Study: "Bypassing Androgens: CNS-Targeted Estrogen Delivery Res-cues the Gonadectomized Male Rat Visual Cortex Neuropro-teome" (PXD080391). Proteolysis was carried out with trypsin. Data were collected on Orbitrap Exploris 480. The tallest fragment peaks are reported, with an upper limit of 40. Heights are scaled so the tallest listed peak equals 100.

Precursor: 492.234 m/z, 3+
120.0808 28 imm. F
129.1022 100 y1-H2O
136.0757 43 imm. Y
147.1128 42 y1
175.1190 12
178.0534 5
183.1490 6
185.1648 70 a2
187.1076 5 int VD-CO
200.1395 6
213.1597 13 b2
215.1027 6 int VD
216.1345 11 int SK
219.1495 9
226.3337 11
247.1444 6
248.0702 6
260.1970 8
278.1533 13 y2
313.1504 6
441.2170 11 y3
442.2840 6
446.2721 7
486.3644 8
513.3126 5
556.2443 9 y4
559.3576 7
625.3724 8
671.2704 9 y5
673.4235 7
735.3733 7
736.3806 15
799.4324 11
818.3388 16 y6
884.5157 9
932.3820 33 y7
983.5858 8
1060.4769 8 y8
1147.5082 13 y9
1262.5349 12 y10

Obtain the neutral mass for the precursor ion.
Multiplying (m/z − 1.00728) by 3 gives a neutral mass of 1473.680 Da.

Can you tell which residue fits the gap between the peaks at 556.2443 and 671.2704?
The observed gap, 115.0261, agrees with the residue mass of aspartate (D), 115.0269.

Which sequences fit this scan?
LVDSKNFDDYMK
How sure: 0.99
Close rivals: nothing close

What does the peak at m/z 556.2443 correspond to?
m/z 556.2443 is y4: the last 4 residues (DYMK), charge 1+.

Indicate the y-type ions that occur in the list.
y1, y2, y3, y4, y5, y6, y7, y8, y9 and y10.

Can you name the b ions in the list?
b2.

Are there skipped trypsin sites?
Uncut after K5; total 1.